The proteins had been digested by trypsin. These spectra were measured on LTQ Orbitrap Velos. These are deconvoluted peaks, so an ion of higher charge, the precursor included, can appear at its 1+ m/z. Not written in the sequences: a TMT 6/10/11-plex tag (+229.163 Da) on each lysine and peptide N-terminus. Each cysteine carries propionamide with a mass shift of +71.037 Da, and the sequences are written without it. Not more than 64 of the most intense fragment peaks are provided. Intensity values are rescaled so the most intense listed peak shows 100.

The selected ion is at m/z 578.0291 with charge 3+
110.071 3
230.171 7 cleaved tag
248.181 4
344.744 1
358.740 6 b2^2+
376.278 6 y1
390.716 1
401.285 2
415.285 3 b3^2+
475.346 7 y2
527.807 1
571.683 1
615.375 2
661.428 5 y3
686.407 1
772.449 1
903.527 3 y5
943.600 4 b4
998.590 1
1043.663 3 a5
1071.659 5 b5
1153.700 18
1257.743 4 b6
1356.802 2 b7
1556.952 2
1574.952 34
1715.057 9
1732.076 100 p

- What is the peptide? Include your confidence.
  KEINQWVK, 99%

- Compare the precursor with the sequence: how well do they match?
  The m/z calculates to 578.0290, so the error is +0.2 ppm.

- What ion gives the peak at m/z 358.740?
  Ion: b2^2+. m/z: 358.740. Corresponds to the first 2 residues (KE), charge 2+.

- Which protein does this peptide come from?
  Leukocyte elastase inhibitor A (Serpinb1a, Q9D154), residues 130 to 137 (other genes whose proteins hold it: 2).